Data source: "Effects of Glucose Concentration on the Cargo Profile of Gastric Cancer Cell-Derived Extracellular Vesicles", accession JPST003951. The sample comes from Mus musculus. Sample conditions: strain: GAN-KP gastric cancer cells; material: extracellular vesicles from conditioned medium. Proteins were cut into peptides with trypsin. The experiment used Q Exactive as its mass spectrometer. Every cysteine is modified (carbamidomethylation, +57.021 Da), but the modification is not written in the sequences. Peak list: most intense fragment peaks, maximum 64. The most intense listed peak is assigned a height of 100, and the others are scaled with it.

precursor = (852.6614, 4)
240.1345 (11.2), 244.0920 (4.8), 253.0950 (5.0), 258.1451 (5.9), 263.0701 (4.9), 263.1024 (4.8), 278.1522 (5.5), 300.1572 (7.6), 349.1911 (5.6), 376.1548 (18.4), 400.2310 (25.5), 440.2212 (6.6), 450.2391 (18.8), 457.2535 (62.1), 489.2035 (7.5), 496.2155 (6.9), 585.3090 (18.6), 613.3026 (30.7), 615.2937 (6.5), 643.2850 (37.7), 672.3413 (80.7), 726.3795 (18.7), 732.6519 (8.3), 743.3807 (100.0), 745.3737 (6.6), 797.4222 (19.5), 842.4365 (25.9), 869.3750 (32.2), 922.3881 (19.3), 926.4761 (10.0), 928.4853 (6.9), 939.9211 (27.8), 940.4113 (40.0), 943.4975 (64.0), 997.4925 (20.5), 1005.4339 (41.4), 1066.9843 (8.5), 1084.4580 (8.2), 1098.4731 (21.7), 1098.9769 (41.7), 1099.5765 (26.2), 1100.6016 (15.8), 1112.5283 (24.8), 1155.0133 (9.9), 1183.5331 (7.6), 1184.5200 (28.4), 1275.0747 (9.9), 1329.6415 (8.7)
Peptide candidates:
- M[+15.9949]DISEKSDPDHHIIEDMWLGVTVASQGPAGR 0.99
Modifications: oxidation on M1
Elemental formula: C145H227N41O50S2
Mass error: +7.1 ppm
Matched intensity: 62%
Cleavages seen: 14 of 30
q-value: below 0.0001
Source protein: Integrin alpha-3 (Itga3, Q62470)
Residues: 106-136
Neutral mass: 3406.616 Da
Residues the ladder does not order: M1-D2, S4-D8, P9-D16, T22-V23, P28-R31
Ions assigned:
m/z 240.1345: EK-H2O internal
m/z 253.0950: DH internal
m/z 258.1451: EK internal
m/z 263.0701: b2
m/z 376.1548: b3
m/z 400.2310: y4
m/z 440.2212: y5-NH3
m/z 457.2535: y5
m/z 489.2035: IEDM internal
m/z 585.3090: y6
m/z 672.3413: y7
m/z 732.6519: b18³⁺
m/z 743.3807: y8
m/z 922.3881: b8
m/z 926.4761: y10-NH3
m/z 939.9211: b16²⁺
m/z 943.4975: y10
m/z 1005.4339: b17²⁺
m/z 1098.4731: b18²⁺
m/z 1098.9769: b18²⁺ iso1
m/z 1099.5765: y12
m/z 1155.0133: b19²⁺
m/z 1183.5331: b20²⁺
m/z 1275.0747: b22-NH3²⁺